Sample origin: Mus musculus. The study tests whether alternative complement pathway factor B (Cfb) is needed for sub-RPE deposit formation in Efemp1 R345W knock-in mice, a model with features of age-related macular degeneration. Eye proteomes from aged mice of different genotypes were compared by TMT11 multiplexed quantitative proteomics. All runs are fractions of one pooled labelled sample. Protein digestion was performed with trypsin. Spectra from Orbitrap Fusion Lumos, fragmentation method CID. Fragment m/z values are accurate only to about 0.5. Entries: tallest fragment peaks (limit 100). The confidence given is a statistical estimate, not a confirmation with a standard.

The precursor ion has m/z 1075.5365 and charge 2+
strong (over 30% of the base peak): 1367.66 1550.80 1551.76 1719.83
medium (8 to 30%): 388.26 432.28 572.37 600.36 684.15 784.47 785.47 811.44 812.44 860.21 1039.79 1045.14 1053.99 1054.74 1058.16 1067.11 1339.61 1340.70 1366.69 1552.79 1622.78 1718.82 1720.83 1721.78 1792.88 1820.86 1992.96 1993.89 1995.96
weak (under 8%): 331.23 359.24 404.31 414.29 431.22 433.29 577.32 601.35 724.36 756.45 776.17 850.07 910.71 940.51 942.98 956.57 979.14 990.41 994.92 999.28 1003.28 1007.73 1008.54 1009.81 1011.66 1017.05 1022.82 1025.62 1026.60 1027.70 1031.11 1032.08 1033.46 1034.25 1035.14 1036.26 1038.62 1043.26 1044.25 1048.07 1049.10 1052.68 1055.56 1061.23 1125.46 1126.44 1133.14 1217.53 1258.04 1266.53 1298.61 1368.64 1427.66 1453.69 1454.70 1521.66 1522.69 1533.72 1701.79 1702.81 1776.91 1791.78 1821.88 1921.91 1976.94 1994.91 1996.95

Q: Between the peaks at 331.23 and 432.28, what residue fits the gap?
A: For a gap of 101.05, the match is threonine (T), with residue mass 101.05.

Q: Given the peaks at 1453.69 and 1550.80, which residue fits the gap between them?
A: The gap amounts to 97.11; the matching residue is proline (P) at residue mass 97.05.

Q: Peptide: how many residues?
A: Residue count: 19.

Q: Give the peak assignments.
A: y3+ = 359.24, y5+ = 577.32, y6+ = 724.36, y7+ = 811.44, y8+ = 940.51, y10+ = 1125.46, y13+ = 1366.69, y13++ = 684.15, y14+ = 1453.69, y15+ = 1550.80, y17+ = 1718.82, y17++ = 860.21, b1+ = 331.23, b2+ = 432.28, b4+ = 600.36, b6+ = 784.47, b9+ = 1025.62, b12+ = 1339.61, b16+ = 1791.78, y15-NH3+ = 1533.72, y17-NH3+ = 1701.79, b2-H2O+ = 414.29, a2+ = 404.31, a4+ = 572.37, a6+ = 756.45, b2+ 13C = 433.29, b4+ 13C = 601.35, b6+ 13C = 785.47, y7+ 13C = 812.44

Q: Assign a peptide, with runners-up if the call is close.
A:
1) [TMT6plex]-TTPAPSPGSANESFFAPSR: 99%

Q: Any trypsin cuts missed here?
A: It has none.

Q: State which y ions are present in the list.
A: y3, y5, y6, y7, y8, y10, y13, y14, y15 and y17.

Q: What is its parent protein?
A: Mid1-interacting protein 1 (Mid1ip1, Q9CQ20), residues 66 to 84.

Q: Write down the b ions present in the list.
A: b1, b2, b4, b6, b9, b12 and b16.